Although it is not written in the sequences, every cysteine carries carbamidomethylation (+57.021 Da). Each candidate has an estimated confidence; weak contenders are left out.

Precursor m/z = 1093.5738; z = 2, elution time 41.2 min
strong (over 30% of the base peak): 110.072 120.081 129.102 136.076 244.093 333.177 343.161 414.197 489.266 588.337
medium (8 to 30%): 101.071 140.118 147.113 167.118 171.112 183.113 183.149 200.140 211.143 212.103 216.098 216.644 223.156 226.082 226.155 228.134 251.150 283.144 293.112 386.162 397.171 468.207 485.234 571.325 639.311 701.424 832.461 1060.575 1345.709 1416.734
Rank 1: NEVAALTAAGK(succ)EVMIVGVGEK, probability 99%
PTMs: succinylation on K11
Chemical formula: C94H160N24O33S
Calculated monoisotopic mass: 2185.1300 Da
Precursor mass error: +1.4 ppm
Bond coverage: 13 of 20
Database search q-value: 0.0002
Annotation:
- 129.102: y1-H2O+
- 147.113: y1+
- 171.112: int. VA
- 216.098: a2+
- 226.082: b2-H2O+
- 244.093: b2+
- 333.177: y3+
- 343.161: b3+
- 397.171: b4-NH3+
- 414.197: b4+
- 468.207: b5-NH3+
- 485.234: b5+
- 489.266: y5+
- 588.337: y6+
- 701.424: y7+
- 832.461: y8+
- 1060.575: y10+
- 1345.709: y12+
- 1416.734: y13+

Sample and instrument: The sample under study is from Mus musculus. Protease for the digest: trypsin. MS2 spectra: HCD, acquired on Q Exactive HF.